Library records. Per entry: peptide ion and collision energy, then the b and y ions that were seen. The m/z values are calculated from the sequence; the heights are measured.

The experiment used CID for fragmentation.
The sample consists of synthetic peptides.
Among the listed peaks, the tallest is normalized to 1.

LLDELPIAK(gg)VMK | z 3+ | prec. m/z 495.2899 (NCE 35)
> 227.175 / 0.090 <b2>
> 278.153 / 0.030 <y2>
> 342.202 / 0.030 <b3>
> 345.702 / 0.030 <y5^2>
> 377.222 / 0.030 <y3>
> 450.770 / 0.090 <y7^2>
> 471.245 / 0.030 <b4>
> 507.312 / 0.040 <y8^2>
> 571.834 / 0.030 <y9^2>
> 584.329 / 0.060 <b5>
> 603.858 / 0.010 <b10^2>
> 619.360 / 0.050 <y4>
> 629.347 / 1.000 <y10^2>
> 669.378 / 0.010 <b11^2>
> 681.382 / 0.050 <b6>
> 685.889 / 0.160 <y11^2>
> 690.397 / 0.100 <y5>
> 794.466 / 0.030 <b7>
> 803.481 / 0.010 <y6>
> 900.534 / 0.070 <y7>

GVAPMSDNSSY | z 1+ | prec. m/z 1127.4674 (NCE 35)
> 543.260 / 0.020 <b6>
> 658.286 / 0.020 <b7>
> 672.247 / 0.050 <y6>
> 772.329 / 0.040 <b8>
> 859.361 / 0.070 <b9>
> 900.340 / 1.000 <y8>
> 946.393 / 0.100 <b10>
> 971.378 / 0.400 <y9>

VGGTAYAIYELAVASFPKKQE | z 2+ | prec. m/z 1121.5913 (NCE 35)
> 386.203 / 0.020 <b5>
> 404.214 / 0.150 <y3>
> 532.309 / 0.110 <y4>
> 549.267 / 0.030 <b6>
> 552.806 / 0.020 <y10^2>
> 620.304 / 0.050 <b7>
> 629.362 / 1.000 <y5>
> 673.869 / 0.020 <y12^2>
> 733.388 / 0.090 <b8>
> 755.401 / 0.020 <y13^2>
> 776.430 / 0.380 <y6>
> 811.943 / 0.030 <y14^2>
> 847.462 / 0.070 <y15^2>
> 863.462 / 0.520 <y7>
> 896.451 / 0.070 <b9>
> 919.988 / 0.020 <b18^2>
> 928.993 / 0.080 <y16^2>
> 934.499 / 0.850 <y8>
> 964.512 / 0.110 <y17^2>
> 984.035 / 0.040 <b19^2>
> 1015.036 / 0.030 <y18^2>
> 1025.494 / 0.100 <b10>
> 1033.568 / 0.510 <y9>
> 1043.546 / 0.140 <y19^2>
> 1048.065 / 0.540 <b20^2>
> 1072.057 / 0.090 <y20^2>
> 1104.605 / 0.350 <y10>
> 1138.578 / 0.080 <b11>
> 1209.615 / 0.260 <b12>
> 1217.689 / 0.400 <y11>
> 1308.683 / 0.180 <b13>
> 1346.731 / 0.420 <y12>
> 1379.721 / 0.140 <b14>
> 1466.753 / 0.020 <b15>
> 1509.795 / 0.880 <y13>
> 1613.821 / 0.020 <b16>
> 1622.879 / 0.310 <y14>
> 1693.916 / 0.290 <y15>
> 1710.874 / 0.020 <b17>
> 1856.979 / 0.090 <y16>
> 1967.064 / 0.070 <b19>

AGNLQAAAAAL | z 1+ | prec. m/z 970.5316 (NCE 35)
> 356.193 / 0.010 <b4>
> 484.251 / 0.020 <b5>
> 487.287 / 0.020 <y6>
> 555.289 / 0.030 <b6>
> 615.346 / 0.010 <y7>
> 626.326 / 0.060 <b7>
> 697.363 / 0.160 <b8>
> 728.430 / 0.020 <y8>
> 768.400 / 0.600 <b9>
> 839.437 / 1.000 <b10>
> 899.495 / 0.020 <y10>

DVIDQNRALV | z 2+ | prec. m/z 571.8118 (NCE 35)
> 215.103 / 0.040 <b2>
> 231.170 / 0.040 <y2>
> 302.207 / 0.010 <y3>
> 328.187 / 0.030 <b3>
> 421.212 / 0.010 <b7^2>
> 443.214 / 0.030 <b4>
> 456.730 / 0.280 <b8^2>
> 458.309 / 0.040 <y4>
> 464.764 / 0.160 <y8^2>
> 513.272 / 1.000 <b9^2>
> 685.315 / 0.010 <b6>
> 700.410 / 0.040 <y6>
> 815.437 / 0.130 <y7>
> 841.416 / 0.060 <b7>
> 912.453 / 0.330 <b8>
> 928.521 / 0.060 <y8>
> 1025.537 / 0.080 <b9>

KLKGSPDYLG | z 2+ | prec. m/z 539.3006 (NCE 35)
> 189.123 / 0.050 <y2>
> 242.186 / 0.040 <b2>
> 352.187 / 0.040 <y3>
> 370.281 / 0.040 <b3>
> 427.303 / 0.030 <b4>
> 445.243 / 0.190 <b8^2>
> 475.253 / 0.020 <y9^2>
> 501.785 / 1.000 <b9^2>
> 514.335 / 0.130 <b5>
> 564.266 / 0.060 <y5>
> 611.388 / 0.010 <b6>
> 651.298 / 0.010 <y6>
> 708.320 / 0.040 <y7>
> 726.414 / 0.130 <b7>
> 836.415 / 0.040 <y8>
> 889.478 / 0.210 <b8>
> 949.499 / 0.050 <y9>

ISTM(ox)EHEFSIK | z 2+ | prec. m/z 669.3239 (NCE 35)
> 260.197 / 0.054 <y2>
> 347.229 / 0.108 <y3>
> 494.297 / 0.270 <y4>
> 518.742 / 0.216 <y8^2>
> 569.266 / 1.000 <y9^2>
> 578.249 / 0.027 <b5>
> 612.782 / 0.946 <y10^2>
> 623.340 / 0.243 <y5>
> 715.308 / 0.081 <b6>
> 760.399 / 0.351 <y6>
> 844.351 / 0.189 <b7>
> 889.441 / 0.270 <y7>
> 991.419 / 0.189 <b8>
> 1036.477 / 0.135 <y8>
> 1078.451 / 0.108 <b9>
> 1137.525 / 0.108 <y9>
> 1191.535 / 0.135 <b10>
> 1224.557 / 0.027 <y10>

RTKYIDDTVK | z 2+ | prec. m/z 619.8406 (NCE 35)
> 246.181 / 0.090 <y2>
> 258.156 / 0.030 <b2>
> 289.145 / 0.010 <y5^2>
> 331.703 / 0.020 <b5^2>
> 347.229 / 0.380 <y3>
> 386.251 / 0.050 <b3>
> 389.216 / 0.050 <b6^2>
> 427.219 / 0.020 <y7^2>
> 446.730 / 0.130 <b7^2>
> 462.256 / 0.750 <y4>
> 491.266 / 0.040 <y8^2>
> 497.254 / 0.040 <b8^2>
> 541.790 / 0.040 <y9^2>
> 546.788 / 0.290 <b9^2>
> 549.314 / 0.100 <b4>
> 577.283 / 0.110 <y5>
> 662.398 / 0.140 <b5>
> 690.367 / 0.040 <y6>
> 777.425 / 1.000 <b6>
> 853.430 / 0.050 <y7>
> 892.452 / 0.780 <b7>
> 981.525 / 0.040 <y8>
> 993.500 / 0.150 <b8>
> 1082.573 / 0.050 <y9>
> 1092.568 / 0.440 <b9>

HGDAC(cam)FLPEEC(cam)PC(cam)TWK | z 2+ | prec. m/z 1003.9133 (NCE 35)
> 310.115 / 0.020 <b3>
> 333.192 / 0.010 <y2>
> 381.152 / 0.020 <b4>
> 434.240 / 0.020 <y3>
> 541.182 / 0.040 <b5>
> 594.270 / 0.020 <y4>
> 660.292 / 0.040 <y10^2>
> 688.251 / 0.130 <b6>
> 691.323 / 0.140 <y5>
> 801.335 / 0.720 <b7>
> 851.354 / 0.120 <y6>
> 898.388 / 0.020 <b8>
> 930.861 / 0.010 <b15^2>
> 935.384 / 0.010 <y15^2>
> 980.396 / 0.070 <y7>
> 1027.430 / 0.040 <b9>
> 1109.439 / 0.030 <y8>
> 1156.473 / 0.110 <b10>
> 1206.492 / 1.000 <y9>
> 1316.503 / 0.110 <b11>
> 1319.576 / 0.170 <y10>
> 1466.644 / 0.070 <y11>
> 1573.587 / 0.020 <b13>
> 1626.675 / 0.040 <y12>
> 1674.635 / 0.030 <b14>
> 1697.712 / 0.050 <y13>
> 1812.739 / 0.040 <y14>
> 1860.714 / 0.020 <b15>
> 1869.760 / 0.010 <y15>

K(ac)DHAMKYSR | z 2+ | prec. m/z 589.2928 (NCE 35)
> 175.119 / 0.020 <y1>
> 262.151 / 0.050 <y2>
> 286.140 / 0.030 <b2>
> 423.199 / 0.090 <b3>
> 425.214 / 0.150 <y3>
> 446.727 / 1.000 <y7^2>
> 458.721 / 0.010 <b7^2>
> 494.236 / 0.100 <b4>
> 504.240 / 0.100 <y8^2>
> 553.309 / 0.180 <y4>
> 625.276 / 0.100 <b5>
> 684.350 / 0.240 <y5>
> 753.371 / 0.070 <b6>
> 755.387 / 0.230 <y6>
> 892.446 / 0.130 <y7>
> 916.435 / 0.020 <b7>
> 1003.467 / 0.030 <b8>
> 1007.473 / 0.020 <y8>